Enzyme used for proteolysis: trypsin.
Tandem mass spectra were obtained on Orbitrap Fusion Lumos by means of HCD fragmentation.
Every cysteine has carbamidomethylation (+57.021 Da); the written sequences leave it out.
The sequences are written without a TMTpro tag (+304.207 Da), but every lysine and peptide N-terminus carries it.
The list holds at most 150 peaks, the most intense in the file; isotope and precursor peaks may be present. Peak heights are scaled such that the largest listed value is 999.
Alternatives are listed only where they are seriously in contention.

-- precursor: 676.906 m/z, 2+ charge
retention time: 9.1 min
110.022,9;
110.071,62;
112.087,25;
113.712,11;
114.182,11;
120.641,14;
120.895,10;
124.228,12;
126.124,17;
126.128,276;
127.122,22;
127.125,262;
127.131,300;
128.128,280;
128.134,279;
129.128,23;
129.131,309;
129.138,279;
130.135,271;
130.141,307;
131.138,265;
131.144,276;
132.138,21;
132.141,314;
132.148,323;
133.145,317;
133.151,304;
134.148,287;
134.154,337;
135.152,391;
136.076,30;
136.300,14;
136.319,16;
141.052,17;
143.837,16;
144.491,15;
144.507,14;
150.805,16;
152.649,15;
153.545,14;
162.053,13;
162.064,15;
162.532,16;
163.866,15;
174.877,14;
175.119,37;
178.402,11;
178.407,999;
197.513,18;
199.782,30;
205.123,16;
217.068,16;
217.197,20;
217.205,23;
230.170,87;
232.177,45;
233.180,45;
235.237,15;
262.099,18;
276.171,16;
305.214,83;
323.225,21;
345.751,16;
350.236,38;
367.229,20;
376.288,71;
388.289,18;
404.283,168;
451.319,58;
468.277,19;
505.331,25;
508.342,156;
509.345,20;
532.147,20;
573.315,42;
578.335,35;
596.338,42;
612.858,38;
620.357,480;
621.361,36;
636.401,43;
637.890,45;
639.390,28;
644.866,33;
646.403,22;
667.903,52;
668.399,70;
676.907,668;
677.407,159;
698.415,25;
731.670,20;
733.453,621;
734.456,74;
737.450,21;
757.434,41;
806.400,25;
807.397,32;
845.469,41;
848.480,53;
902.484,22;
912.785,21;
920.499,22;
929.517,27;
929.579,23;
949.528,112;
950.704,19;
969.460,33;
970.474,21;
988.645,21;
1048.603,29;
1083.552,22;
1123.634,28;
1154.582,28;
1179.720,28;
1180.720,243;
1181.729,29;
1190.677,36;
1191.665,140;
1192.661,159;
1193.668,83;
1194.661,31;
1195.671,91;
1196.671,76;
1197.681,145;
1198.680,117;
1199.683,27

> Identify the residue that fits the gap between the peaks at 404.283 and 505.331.
Difference 101.048, in line with threonine (T) (residue mass 101.048).

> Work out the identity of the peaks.
ion	m/z
reporter	126.124
reporter	126.128
reporter	127.122
reporter	127.125
reporter	127.131
reporter	128.128
reporter	128.134
reporter	129.128
reporter	129.131
reporter	129.138
reporter	130.135
reporter	130.141
reporter	131.138
reporter	131.144
reporter	132.138
reporter	132.141
reporter	132.148
reporter	133.145
reporter	133.151
reporter	134.148
reporter	134.154
reporter	135.152
cleaved tag	305.214
y4 2+	367.229
a1	376.288
b1	404.283
y1	451.319
b2	505.331
y2	508.342
y2 13C	509.345
b3	620.357
b3 13C	621.361
y3	636.401
p-H2O 2+	667.903
p-H2O 2+ 13C	668.399
p 2+	676.907
p 2+ 13C	677.407
y4	733.453
y4 13C	734.456
b5	845.469
y5	848.480
b6	902.484
y6	949.528

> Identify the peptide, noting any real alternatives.
VTDPQGK [0.99]